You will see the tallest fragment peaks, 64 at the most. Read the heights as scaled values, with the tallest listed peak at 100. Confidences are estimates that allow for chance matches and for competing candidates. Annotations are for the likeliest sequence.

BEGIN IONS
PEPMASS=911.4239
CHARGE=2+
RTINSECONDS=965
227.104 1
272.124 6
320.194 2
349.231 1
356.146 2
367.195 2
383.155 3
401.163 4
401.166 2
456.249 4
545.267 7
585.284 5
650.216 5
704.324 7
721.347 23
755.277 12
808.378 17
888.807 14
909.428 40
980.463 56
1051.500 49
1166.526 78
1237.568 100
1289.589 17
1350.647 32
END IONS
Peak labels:
ion	m/z
y7	721.347
y8 +S	808.378
y9 +T	909.428
y10 +A	980.463
y11 +A	1051.500
y12 +D	1166.526
y13 +A	1237.568
y14 +L	1350.647
b3 +AEA	272.124
b4 +E	401.166
b6 +AL	585.284
y7-NH3	704.324
b4-H2O	383.155
Possible peptides:
1. AEAEALADAATSPSSTSSR, 0.99
Mods: none; Formula: C72H120N22O33; Mass error: -3.1 ppm; Matched intensity: 85%; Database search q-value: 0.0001; From protein: Uncharacterized protein (CHLRE_08g378750v5, A0A2K3DHV6); Organism: Chlamydomonas reinhardtii; Residues whose order the peaks leave open: A1-A3, P13-R19

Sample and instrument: Species of origin: Chlamydomonas reinhardtii. The study examines how UV-B exposure changes the proteome of the green alga Chlamydomonas reinhardtii, with attention to photoprotection and light-harvesting complex proteins. Cells were exposed to UV-B or kept under a UV-B-blocking filter, both under dim white light, for 16 h, in three biological replicates each. Sample details: material: cells, membrane-enriched pellet; treatment: control (UV-B blocked); time: 16 h; medium: High Salt Medium. The protease used was trypsin. These spectra were measured on Q Exactive HF.